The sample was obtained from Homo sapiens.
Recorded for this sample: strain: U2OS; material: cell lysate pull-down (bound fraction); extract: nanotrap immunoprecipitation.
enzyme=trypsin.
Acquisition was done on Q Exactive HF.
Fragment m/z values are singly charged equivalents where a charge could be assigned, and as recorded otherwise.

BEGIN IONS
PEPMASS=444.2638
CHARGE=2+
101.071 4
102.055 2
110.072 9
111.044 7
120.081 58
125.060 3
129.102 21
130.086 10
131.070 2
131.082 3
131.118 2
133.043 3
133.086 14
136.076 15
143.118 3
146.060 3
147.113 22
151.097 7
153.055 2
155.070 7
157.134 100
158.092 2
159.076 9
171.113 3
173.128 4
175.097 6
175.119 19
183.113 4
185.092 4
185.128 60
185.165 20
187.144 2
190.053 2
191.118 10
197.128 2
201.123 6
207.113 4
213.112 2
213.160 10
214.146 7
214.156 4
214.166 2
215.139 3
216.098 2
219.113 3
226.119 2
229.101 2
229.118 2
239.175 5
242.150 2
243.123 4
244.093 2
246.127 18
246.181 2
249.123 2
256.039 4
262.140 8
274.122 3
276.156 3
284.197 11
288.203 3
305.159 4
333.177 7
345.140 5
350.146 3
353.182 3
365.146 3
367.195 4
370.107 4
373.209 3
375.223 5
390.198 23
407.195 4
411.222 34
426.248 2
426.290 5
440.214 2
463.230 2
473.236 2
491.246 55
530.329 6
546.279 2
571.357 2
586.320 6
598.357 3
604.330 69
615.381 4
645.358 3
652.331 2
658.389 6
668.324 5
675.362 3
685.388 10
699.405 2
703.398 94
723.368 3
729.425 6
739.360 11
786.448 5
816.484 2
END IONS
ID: ALVLTGGEK, probability 0.99
Modified residues: none | Molecular formula: C39H70N10O13 | Error: +0.7 ppm | Share of listed intensity explained: 59% | Source protein: 5'-AMP-activated protein kinase subunit gamma-1 (PRKAG1, P54619) | Protein positions: 321-329 | Species: Homo sapiens | Observed mass: 886.513 Da | Cleavage: one end was not made by the enzyme
Explained peaks: 102.055 (E immonium), 129.102 (y1-H2O), 130.086 (y1-NH3), 131.082 (int(TG-CO)), 147.113 (y1), 157.134 (a2), 159.076 (int(TG)), 185.128 (b2), 185.165 (int(LV-CO)), 187.144 (int(LT-CO)), 197.128 (int(LT-H2O)), 213.160 (int(LV)), 215.139 (int(LT)), 216.098 (int(TGG)), 244.093 (int(GGE)), 246.127 (y5++), 276.156 (y2), 284.197 (b3), 333.177 (y3), 345.140 (int(TGGE)), 390.198 (y4), 473.236 (y5-H2O), 491.246 (y5), 586.320 (y6-H2O), 604.330 (y6), 685.388 (y7-H2O), 703.398 (y7), 816.484 (y8)